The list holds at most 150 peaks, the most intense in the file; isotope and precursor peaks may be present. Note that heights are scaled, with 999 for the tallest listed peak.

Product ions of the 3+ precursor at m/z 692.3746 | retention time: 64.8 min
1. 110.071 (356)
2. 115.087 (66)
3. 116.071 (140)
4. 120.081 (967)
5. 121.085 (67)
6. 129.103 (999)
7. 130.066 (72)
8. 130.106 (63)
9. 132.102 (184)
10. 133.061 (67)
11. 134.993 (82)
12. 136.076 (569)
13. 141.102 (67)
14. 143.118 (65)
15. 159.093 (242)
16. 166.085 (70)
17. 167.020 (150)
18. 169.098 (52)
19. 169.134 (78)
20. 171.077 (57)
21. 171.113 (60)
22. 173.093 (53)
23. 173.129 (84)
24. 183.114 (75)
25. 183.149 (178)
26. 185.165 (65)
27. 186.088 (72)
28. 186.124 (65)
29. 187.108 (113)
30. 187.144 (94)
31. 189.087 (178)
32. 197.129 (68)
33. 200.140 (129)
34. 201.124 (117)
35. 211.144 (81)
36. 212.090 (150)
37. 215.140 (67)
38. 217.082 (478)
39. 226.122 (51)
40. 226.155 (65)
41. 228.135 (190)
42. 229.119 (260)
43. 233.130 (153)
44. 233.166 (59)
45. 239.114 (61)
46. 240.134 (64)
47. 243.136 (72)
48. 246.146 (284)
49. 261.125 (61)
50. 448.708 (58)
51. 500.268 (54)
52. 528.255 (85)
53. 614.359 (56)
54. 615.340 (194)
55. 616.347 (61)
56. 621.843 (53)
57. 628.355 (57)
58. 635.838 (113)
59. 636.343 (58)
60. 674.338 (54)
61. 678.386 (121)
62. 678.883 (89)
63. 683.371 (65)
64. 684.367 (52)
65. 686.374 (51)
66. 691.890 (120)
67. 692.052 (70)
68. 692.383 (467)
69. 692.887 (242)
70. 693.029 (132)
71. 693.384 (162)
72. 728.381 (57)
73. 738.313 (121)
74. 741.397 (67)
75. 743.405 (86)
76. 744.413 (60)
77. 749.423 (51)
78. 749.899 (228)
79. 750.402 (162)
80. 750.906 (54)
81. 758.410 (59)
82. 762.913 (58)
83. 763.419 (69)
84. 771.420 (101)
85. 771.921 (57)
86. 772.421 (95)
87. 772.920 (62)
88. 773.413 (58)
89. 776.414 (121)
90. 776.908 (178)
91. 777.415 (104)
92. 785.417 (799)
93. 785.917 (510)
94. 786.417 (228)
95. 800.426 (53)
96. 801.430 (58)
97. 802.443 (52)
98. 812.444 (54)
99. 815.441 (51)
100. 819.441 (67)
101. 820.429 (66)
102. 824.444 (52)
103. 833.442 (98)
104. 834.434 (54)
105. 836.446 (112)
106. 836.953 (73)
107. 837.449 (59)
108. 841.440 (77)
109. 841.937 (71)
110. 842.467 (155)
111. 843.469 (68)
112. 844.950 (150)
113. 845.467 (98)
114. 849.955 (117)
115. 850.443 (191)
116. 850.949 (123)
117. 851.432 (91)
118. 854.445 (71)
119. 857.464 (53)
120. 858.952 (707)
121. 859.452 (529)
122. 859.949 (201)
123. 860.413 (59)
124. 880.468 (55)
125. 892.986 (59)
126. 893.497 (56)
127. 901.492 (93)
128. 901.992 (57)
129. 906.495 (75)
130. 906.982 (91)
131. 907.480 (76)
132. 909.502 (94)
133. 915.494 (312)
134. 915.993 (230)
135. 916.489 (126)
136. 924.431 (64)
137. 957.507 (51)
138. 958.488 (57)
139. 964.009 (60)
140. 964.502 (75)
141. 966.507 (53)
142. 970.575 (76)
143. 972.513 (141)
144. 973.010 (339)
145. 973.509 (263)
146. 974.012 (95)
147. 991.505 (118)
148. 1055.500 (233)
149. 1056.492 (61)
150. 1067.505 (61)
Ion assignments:
- 132.102: y1+ +L
- 246.146: y2+ +N
- 820.429: y7+
- 217.082: b2+ +ES
- 614.359: b5+ +IRK
- 743.405: b6+ +E
- 842.467: b7+ +V
- 970.575: b8+ +K
- 628.355: b11++ +GDL
- 749.899: b13++ +EN
- 785.417: b14++ +A
- 858.952: b15++ +F
- 915.494: b16++ +L
- 972.513: b17++ +N
- 228.135: y2-H2O+
- 229.119: y2-NH3+
- 776.414: b14-H2O++
- 776.908: b14-NH3++
- 850.443: b15-NH3++
- 906.495: b16-H2O++
- 906.982: b16-NH3++
- 964.009: b17-NH3++
- 189.087: a2+
- 686.374: prec-H2O+++
- 173.129: internal-SI-CO
- 183.114: internal-SI-H2O
- 186.088: internal-NA
- 186.124: internal-KG
- 201.124: internal-SI
- 215.140: internal-LE-CO
- 243.136: internal-LE
- 120.081: imm(F)
- 121.085: imm(F) iso1
- 744.413: b6+ iso1
- 750.402: b13++ iso1
- 750.906: b13++ iso2
- 777.415: b14-NH3++ iso1
- 785.917: b14++ iso1
- 786.417: b14++ iso2
- 843.469: b7+ iso1
- 850.949: b15-NH3++ iso1
- 859.452: b15++ iso1
- 859.949: b15++ iso2
- 907.480: b16-NH3++ iso1
- 915.993: b16++ iso1
- 916.489: b16++ iso2
- 964.502: b17-NH3++ iso1
Ranking: {"ESIRKEVKGDLENAFLNL": "98%"}
Modified residues: none
Measured neutral mass: 2074.102 Da

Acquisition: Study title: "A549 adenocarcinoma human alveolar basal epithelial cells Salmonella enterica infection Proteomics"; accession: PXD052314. The study covers Escherichia coli and Homo sapiens. Conditions of this sample: strain: A549; material: cells. There was no protease digestion in this experiment. Spectra were recorded on Orbitrap Exploris 480 using HCD fragmentation.